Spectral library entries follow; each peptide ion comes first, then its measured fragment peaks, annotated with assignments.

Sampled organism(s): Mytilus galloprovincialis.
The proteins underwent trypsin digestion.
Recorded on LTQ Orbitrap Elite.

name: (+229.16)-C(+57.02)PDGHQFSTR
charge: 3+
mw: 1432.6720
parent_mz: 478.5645
peakList:
- mz: 101.071
  intensity: 4
  ion: "Q immonium"
- mz: 110.071
  intensity: 100
  ion: "H immonium"
- mz: 120.081
  intensity: 4
  ion: "F immonium"
- mz: 155.093
  intensity: 4
- mz: 158.092
  intensity: 7
  ion: "y1-NH3"
- mz: 167.093
  intensity: 12
  ion: "int. GH-CO"
- mz: 175.119
  intensity: 16
  ion: "y1"
- mz: 176.160
  intensity: 4
- mz: 195.087
  intensity: 7
  ion: "int. GH"
- mz: 230.170
  intensity: 29
  ion: "tag ion"
- mz: 231.114
  intensity: 6
- mz: 253.242
  intensity: 55
- mz: 255.249
  intensity: 4
- mz: 257.255
  intensity: 60
- mz: 259.140
  intensity: 7
  ion: "y2-NH3"
- mz: 259.275
  intensity: 66
- mz: 362.206
  intensity: 17
  ion: "a1"
- mz: 363.198
  intensity: 11
  ion: "y3"
- mz: 376.277
  intensity: 4
- mz: 390.201
  intensity: 53
  ion: "b1"
- mz: 492.258
  intensity: 4
  ion: "y4-H2O"
- mz: 493.245
  intensity: 4
  ion: "y4-NH3"
- mz: 510.267
  intensity: 37
  ion: "y4"
- mz: 530.297
  intensity: 4
- mz: 602.281
  intensity: 50
  ion: "b3"
- mz: 620.317
  intensity: 5
  ion: "y5-H2O"
- mz: 621.298
  intensity: 19
  ion: "y5-NH3"
- mz: 638.327
  intensity: 50
  ion: "y5"
- mz: 659.302
  intensity: 66
  ion: "b4"
- mz: 732.420
  intensity: 4
- mz: 768.365
  intensity: 5
- mz: 797.374
  intensity: 4
- mz: 832.406
  intensity: 8
  ion: "y7"
- mz: 947.434
  intensity: 4
  ion: "y8"
- mz: 1044.479
  intensity: 7
  ion: "y9"
- mz: 1118.652
  intensity: 4
- mz: 1120.660
  intensity: 6
- mz: 1340.857
  intensity: 4
- mz: 1398.854
  intensity: 4
- mz: 1399.793
  intensity: 4
ID confidence: firm

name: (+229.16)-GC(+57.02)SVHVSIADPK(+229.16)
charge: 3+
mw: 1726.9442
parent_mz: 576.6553
peakList:
- mz: 110.071
  intensity: 81
  ion: "H immonium"
- mz: 136.076
  intensity: 3
- mz: 173.128
  intensity: 3
- mz: 175.119
  intensity: 3
- mz: 188.159
  intensity: 4
- mz: 209.140
  intensity: 3
- mz: 230.170
  intensity: 58
  ion: "tag ion"
- mz: 248.180
  intensity: 10
- mz: 253.242
  intensity: 58
- mz: 255.249
  intensity: 9
- mz: 257.255
  intensity: 63
- mz: 259.262
  intensity: 7
- mz: 259.274
  intensity: 73
- mz: 317.203
  intensity: 3
- mz: 330.271
  intensity: 4
- mz: 376.276
  intensity: 20
  ion: "y1"
- mz: 385.695
  intensity: 3
  ion: "b5²⁺"
- mz: 426.264
  intensity: 3
- mz: 447.221
  intensity: 6
  ion: "b2"
- mz: 473.328
  intensity: 100
  ion: "y2"
- mz: 506.259
  intensity: 5
  ion: "a3"
- mz: 534.254
  intensity: 36
  ion: "b3"
- mz: 588.353
  intensity: 4
  ion: "y3"
- mz: 605.327
  intensity: 36
  ion: "a4"
- mz: 615.311
  intensity: 3
  ion: "b4-H2O"
- mz: 632.322
  intensity: 3
- mz: 633.323
  intensity: 81
  ion: "b4"
- mz: 659.390
  intensity: 7
  ion: "y4"
- mz: 714.470
  intensity: 15
- mz: 742.385
  intensity: 4
  ion: "a5"
- mz: 770.379
  intensity: 18
  ion: "b5"
- mz: 822.463
  intensity: 3
- mz: 859.507
  intensity: 6
  ion: "y6"
- mz: 958.581
  intensity: 4
  ion: "y7"
- mz: 993.568
  intensity: 9
- mz: 995.573
  intensity: 17
- mz: 1208.910
  intensity: 3
- mz: 1336.158
  intensity: 4
- mz: 1384.841
  intensity: 3
- mz: 1651.123
  intensity: 4
ID confidence: firm

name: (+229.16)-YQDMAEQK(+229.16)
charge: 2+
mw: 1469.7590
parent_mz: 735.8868
peakList:
- mz: 166.494
  intensity: 4
- mz: 230.170
  intensity: 58
  ion: "tag ion"
- mz: 251.248
  intensity: 70
- mz: 257.255
  intensity: 100
- mz: 259.274
  intensity: 91
- mz: 325.373
  intensity: 3
- mz: 365.240
  intensity: 9
  ion: "a1"
- mz: 376.276
  intensity: 16
  ion: "y1"
- mz: 393.234
  intensity: 9
  ion: "b1"
- mz: 463.308
  intensity: 4
- mz: 504.336
  intensity: 9
  ion: "y2"
- mz: 521.294
  intensity: 6
  ion: "b2"
- mz: 564.335
  intensity: 5
- mz: 633.378
  intensity: 7
  ion: "y3"
- mz: 636.320
  intensity: 43
  ion: "b3"
- mz: 684.776
  intensity: 3
- mz: 704.413
  intensity: 10
  ion: "y4"
- mz: 725.944
  intensity: 4
- mz: 726.011
  intensity: 3
- mz: 767.357
  intensity: 15
  ion: "b4"
- mz: 810.405
  intensity: 7
  ion: "a5"
- mz: 835.453
  intensity: 10
  ion: "y5"
- mz: 838.399
  intensity: 10
  ion: "b5"
- mz: 873.151
  intensity: 4
- mz: 896.596
  intensity: 4
- mz: 911.034
  intensity: 4
- mz: 939.439
  intensity: 5
- mz: 967.436
  intensity: 16
  ion: "b6"
- mz: 1061.507
  intensity: 5
  ion: "y7-NH3"
- mz: 1078.542
  intensity: 9
  ion: "y7"
- mz: 1113.503
  intensity: 9
- mz: 1133.015
  intensity: 5
- mz: 1241.597
  intensity: 14
- mz: 1242.901
  intensity: 5
- mz: 1254.877
  intensity: 5
- mz: 1296.621
  intensity: 7
- mz: 1312.631
  intensity: 14
- mz: 1313.644
  intensity: 65
- mz: 1315.643
  intensity: 12
- mz: 1374.739
  intensity: 5
ID confidence: firm

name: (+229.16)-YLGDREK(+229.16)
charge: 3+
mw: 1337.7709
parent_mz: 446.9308
peakList:
- mz: 110.071
  intensity: 20
- mz: 120.080
  intensity: 5
- mz: 136.075
  intensity: 13
  ion: "Y immonium"
- mz: 188.159
  intensity: 6
- mz: 230.170
  intensity: 69
  ion: "tag ion"
- mz: 251.247
  intensity: 85
- mz: 253.241
  intensity: 82
- mz: 255.248
  intensity: 8
- mz: 257.254
  intensity: 83
- mz: 259.274
  intensity: 100
- mz: 339.233
  intensity: 8
- mz: 351.310
  intensity: 5
- mz: 365.238
  intensity: 7
  ion: "a1"
- mz: 367.228
  intensity: 14
- mz: 376.274
  intensity: 25
  ion: "y1"
- mz: 393.233
  intensity: 25
  ion: "b1"
- mz: 459.310
  intensity: 7
- mz: 477.322
  intensity: 7
- mz: 487.306
  intensity: 16
  ion: "y2-H2O"
- mz: 505.319
  intensity: 18
  ion: "y2"
- mz: 551.292
  intensity: 8
- mz: 563.337
  intensity: 12
  ion: "b3"
- mz: 678.364
  intensity: 21
  ion: "b4"
- mz: 695.393
  intensity: 6
- mz: 703.418
  intensity: 7
- mz: 714.354
  intensity: 7
- mz: 816.439
  intensity: 16
  ion: "y5-NH3"
- mz: 825.395
  intensity: 7
- mz: 929.517
  intensity: 6
  ion: "y6-NH3"
- mz: 954.484
  intensity: 5
- mz: 981.511
  intensity: 6
- mz: 1005.488
  intensity: 6
- mz: 1007.492
  intensity: 9
- mz: 1022.515
  intensity: 10
- mz: 1024.525
  intensity: 27
- mz: 1026.523
  intensity: 22
- mz: 1028.541
  intensity: 15
- mz: 1030.537
  intensity: 20
- mz: 1052.518
  intensity: 5
- mz: 1181.647
  intensity: 8
ID confidence: firm